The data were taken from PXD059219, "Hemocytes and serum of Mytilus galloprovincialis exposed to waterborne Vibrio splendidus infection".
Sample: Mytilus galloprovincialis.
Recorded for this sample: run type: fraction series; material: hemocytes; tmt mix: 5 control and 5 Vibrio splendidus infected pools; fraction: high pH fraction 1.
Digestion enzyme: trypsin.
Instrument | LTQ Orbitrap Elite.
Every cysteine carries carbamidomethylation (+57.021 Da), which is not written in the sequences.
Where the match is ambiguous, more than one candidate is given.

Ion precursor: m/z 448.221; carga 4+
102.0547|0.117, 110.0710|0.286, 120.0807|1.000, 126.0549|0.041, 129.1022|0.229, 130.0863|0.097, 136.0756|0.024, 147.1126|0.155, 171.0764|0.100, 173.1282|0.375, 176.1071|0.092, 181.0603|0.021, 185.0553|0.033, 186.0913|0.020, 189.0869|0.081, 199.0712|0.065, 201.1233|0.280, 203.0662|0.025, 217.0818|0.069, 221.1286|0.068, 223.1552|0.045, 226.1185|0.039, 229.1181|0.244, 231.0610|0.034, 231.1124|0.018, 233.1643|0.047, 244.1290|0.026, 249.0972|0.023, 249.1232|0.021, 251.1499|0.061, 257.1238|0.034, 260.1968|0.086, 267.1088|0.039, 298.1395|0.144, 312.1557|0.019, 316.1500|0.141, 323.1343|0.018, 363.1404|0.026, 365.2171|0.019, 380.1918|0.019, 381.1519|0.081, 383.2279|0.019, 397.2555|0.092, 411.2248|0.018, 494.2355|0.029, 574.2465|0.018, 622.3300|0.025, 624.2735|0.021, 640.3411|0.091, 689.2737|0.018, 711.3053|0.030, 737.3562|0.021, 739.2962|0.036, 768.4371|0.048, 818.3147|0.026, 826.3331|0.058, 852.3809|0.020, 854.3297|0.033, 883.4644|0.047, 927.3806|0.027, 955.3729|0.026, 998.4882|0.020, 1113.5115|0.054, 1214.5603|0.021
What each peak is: y1 +K at 147.1126, y2 +L at 260.1968, y3 +H at 397.2555, y5 +NE at 640.3411, y6 +K at 768.4371, y7 +D at 883.4644, y8 +D at 998.4882, y9 +D at 1113.5115, y10 +T at 1214.5603, b2 +VE at 229.1181, b3 +S at 316.1500, y1-H2O at 129.1022, y1-NH3 at 130.0863, y5-H2O at 622.3300, b3-H2O at 298.1395, b4-H2O at 411.2248, b11-NH3++ at 624.2735, a2 at 201.1233, int. ES-CO at 189.0869, int. ES-H2O at 199.0712, int. DD-CO at 203.0662, int. ES at 217.0818, int. FT-CO at 221.1286, int. HL-CO at 223.1552, int. DD at 231.0610, int. FT-H2O at 231.1124, int. DK at 244.1290, int. EH-H2O at 249.0972, int. FT at 249.1232, int. HL at 251.1499, int. EH at 267.1088, int. NEH-H2O at 363.1404, int. EHL at 380.1918, int. NEH at 381.1519, int. NEHL at 494.2355, immonium E at 102.0547, immonium H at 110.0710, immonium F at 120.0807
Candidate: VESLFTDDDKNEHLK
Estimated confidence: 99%
Mods: none
Chemical formula: C77H120N20O29
Calculated monoisotopic mass: 1788.8530 Da
Order taken from the database: V1-E2, L4-F5, N11-E12